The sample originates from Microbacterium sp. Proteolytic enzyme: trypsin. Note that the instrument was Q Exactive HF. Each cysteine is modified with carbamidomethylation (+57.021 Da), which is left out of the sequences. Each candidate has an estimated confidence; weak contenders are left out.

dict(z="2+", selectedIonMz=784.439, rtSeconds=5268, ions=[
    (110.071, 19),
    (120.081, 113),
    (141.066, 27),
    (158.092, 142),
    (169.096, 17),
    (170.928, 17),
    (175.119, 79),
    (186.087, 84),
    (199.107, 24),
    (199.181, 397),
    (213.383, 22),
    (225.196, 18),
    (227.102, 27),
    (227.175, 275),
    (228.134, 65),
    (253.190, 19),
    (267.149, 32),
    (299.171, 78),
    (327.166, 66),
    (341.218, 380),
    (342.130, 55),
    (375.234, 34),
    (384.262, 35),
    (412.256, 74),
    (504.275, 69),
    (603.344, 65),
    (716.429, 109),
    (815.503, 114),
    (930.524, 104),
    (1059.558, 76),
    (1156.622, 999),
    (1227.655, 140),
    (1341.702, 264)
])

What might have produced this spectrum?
{"LINAPEDVLVESLR": 0.99}

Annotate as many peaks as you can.
158.092 y1-NH3, 169.096 int(AP), 175.119 y1, 186.087 int(NA), 199.107 int(PE-CO), 199.181 a2, 227.102 int(PE), 227.175 b2, 228.134 int(IN), 299.171 int(INA), 341.218 b3, 342.130 int(PED), 375.234 y3, 384.262 a4, 412.256 b4, 504.275 y4, 603.344 y5, 716.429 y6, 815.503 y7, 930.524 y8, 1059.558 y9, 1156.622 y10, 1227.655 y11, 1341.702 y12

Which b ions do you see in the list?
b2, b3 and b4.

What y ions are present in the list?
y1, y3, y4, y5, y6, y7, y8, y9, y10, y11 and y12.

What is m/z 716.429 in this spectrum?
Assignment for m/z 716.429: y6, i.e. the last 6 residues (LVESLR), charge 1+.